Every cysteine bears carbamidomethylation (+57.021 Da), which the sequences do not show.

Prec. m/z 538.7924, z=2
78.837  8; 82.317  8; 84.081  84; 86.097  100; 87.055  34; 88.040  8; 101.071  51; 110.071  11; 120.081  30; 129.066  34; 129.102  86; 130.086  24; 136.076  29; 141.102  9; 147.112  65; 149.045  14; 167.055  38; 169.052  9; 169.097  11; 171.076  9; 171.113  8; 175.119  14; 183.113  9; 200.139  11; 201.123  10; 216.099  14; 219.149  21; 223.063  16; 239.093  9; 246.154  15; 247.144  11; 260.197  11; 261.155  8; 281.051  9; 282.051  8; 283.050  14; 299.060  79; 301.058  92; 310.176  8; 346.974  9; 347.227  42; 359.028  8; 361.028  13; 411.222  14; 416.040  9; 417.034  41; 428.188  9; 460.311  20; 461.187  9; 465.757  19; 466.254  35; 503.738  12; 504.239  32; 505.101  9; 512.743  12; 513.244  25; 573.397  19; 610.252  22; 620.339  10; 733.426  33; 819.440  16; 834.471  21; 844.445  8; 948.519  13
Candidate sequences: {"GANTCIISLK": 0.99}
Modified residues: only the fixed ones | Precursor error: +0.6 ppm | Backbone bonds with an ion: 8 of 9 | Species: Bacillus atrophaeus | Observed mass: 1075.570 Da | Order not shown by the fragments: G1-A2
Explained peaks: y1 = 147.112 | y2 = 260.197 | y3 = 347.227 | y4 = 460.311 | y5 = 573.397 | y6 = 733.426 | y7 = 834.471 | y8 = 948.519 | b2 = 129.066 | y1-H2O = 129.102 | y1-NH3 = 130.086 | y8-H2O²⁺ = 465.757 | y8-NH3²⁺ = 466.254 | a2 = 101.071 | imm. K-NH3 = 84.081 | imm. L/I = 86.097 | imm. N = 87.055

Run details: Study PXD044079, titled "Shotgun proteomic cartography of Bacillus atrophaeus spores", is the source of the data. The sample analysed here came from Bacillus atrophaeus ATCC 9372. Experimental condition: strain: ATCC 9372; material: spores; extract: SDS-PAGE single band, trypsin digest. Protease: trypsin. Data were collected on Q Exactive HF.